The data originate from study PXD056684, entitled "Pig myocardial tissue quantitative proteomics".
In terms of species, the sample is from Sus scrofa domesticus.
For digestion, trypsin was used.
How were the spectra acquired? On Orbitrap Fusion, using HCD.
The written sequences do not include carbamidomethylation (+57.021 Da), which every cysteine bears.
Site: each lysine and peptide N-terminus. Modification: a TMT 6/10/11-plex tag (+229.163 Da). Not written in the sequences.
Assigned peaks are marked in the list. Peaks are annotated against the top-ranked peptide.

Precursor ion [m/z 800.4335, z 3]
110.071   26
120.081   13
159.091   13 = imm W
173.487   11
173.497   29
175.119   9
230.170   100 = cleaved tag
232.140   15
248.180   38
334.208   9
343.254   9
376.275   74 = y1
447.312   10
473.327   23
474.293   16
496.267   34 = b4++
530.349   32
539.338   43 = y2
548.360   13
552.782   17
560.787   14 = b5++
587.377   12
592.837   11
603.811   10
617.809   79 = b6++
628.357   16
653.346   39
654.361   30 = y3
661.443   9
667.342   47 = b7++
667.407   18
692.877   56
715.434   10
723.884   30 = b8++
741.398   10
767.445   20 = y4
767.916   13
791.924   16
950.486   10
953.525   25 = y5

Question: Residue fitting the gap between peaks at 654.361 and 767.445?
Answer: The gap amounts to 113.084; the matching residue is leucine or isoleucine (L/I) at residue mass 113.084.

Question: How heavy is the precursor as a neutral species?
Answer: 2398.279 Da = 3 × (m/z − 1.00728).

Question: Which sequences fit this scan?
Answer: EKCDENVLWLDYK
Probability correct: 99%

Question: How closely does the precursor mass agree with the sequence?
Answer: Referenced to the computed m/z of 800.4343, the error is -1.0 ppm.

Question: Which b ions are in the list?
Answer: b4, b5, b6, b7 and b8.

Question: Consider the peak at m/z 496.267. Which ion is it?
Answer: Ion b4++ is the peak at m/z 496.267: the first 4 residues (EKCD), charge 2+.